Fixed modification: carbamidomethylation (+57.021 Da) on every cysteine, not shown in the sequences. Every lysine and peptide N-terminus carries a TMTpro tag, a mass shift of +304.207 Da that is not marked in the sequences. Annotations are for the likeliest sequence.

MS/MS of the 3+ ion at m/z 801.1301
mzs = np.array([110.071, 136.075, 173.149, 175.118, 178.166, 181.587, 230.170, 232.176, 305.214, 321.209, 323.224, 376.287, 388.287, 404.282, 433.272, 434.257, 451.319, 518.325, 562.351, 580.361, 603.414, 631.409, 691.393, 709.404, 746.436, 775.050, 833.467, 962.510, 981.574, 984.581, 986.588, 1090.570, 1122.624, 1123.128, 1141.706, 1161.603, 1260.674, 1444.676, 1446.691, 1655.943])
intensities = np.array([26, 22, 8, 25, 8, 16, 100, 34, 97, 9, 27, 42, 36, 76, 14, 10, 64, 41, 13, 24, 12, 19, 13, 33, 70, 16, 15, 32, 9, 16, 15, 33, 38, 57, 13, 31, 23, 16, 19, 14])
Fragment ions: 451.32 [y_1 +K] | 580.36 [y_2 +E] | 709.40 [y_3 +E] | 1141.71 [y_4 +K] | 1655.94 [y_9] | 404.28 [b_1 +V] | 518.33 [b_2 +N] | 631.41 [b_3 +L] | 746.44 [b_4 +D] | 833.47 [b_5 +S] | 962.51 [b_6 +E] | 1090.57 [b_7 +Q] | 1161.60 [b_8 +A] | 1260.67 [b_9 +V] | 562.35 [y_2-H2O] | 691.39 [y_3-H2O] | 376.29 [a_1] | 603.41 [a_3] | 305.21 [cleaved tag]
Potential peptides:
1. VNLDSEQAVKEEK [99%]
Mods: only the fixed ones
Formula: C86[13C]21H180N20[15N]6O34
Calculated mass: 2400.3682 Da
Explained intensity: 56%
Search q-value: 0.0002
From protein: DNA polymerase delta subunit 3 (Pold3, Q9EQ28)
Residues: 247-259
Organism: Mus musculus
Residues the ladder does not order: none

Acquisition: The biological source of the sample is Mus musculus. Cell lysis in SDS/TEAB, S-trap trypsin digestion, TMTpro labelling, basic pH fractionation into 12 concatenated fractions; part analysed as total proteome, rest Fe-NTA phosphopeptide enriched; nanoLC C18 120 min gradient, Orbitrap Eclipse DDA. The sample: material: chondrocytes; extract: total protein (unenriched); fraction: 01. Digest: trypsin.